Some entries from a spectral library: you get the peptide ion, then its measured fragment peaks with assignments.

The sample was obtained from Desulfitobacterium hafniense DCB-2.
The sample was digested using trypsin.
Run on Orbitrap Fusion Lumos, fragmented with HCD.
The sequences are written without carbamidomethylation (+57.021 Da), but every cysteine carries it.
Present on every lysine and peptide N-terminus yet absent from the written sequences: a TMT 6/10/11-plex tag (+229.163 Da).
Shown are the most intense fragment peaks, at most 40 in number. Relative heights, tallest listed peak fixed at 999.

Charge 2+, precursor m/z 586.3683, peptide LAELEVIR
102.055	120 (imm(E))
158.093	88 (y1-NH3)
159.092	115
175.120	613 (y1)
178.248	78
178.255	174
230.171	999 (intact tag)
243.135	106 (EL internal)
271.177	155 (y2-NH3)
301.209	110
315.261	129 (a1)
343.256	227 (b1)
376.277	179
387.273	192 (y3)
414.293	224 (b2)
502.285	187
513.362	90
515.341	96 (a3)
543.336	526 (b3)
558.347	100
615.369	180
629.399	134 (y5)
656.421	307 (b4)
673.383	84
755.488	100
757.468	98 (a5)
771.459	80
785.463	849 (b5)
817.437	121
829.479	286 (y7)
873.454	336
874.457	796
884.532	296 (b6)
942.564	134
945.531	193
973.526	230
1013.601	361
1014.601	470
1016.611	326
1017.609	334
Assignment confidence: 99%

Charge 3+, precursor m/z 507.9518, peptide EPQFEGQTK
102.055	178 (imm(E))
110.072	122
116.071	114
120.081	672 (imm(F))
136.076	120
158.093	229
175.119	722
178.254	242
215.115	99
226.119	107
230.171	999 (intact tag)
273.213	120
301.209	141
331.219	132 (a1)
359.214	588 (b1)
376.277	731 (y1)
414.293	136
456.267	139 (b2)
459.314	135 (y2-H2O)
473.292	274
477.326	508 (y2)
528.336	113
543.336	207
556.331	185 (a3)
584.326	771 (b3)
600.357	286
629.384	96
657.379	414
662.406	290 (y4)
671.395	413
673.365	188
703.400	137 (a4)
731.395	215 (b4)
770.464	178
786.449	218
857.486	553
858.482	673
860.494	302
861.492	404
862.484	97
Assignment confidence: 99%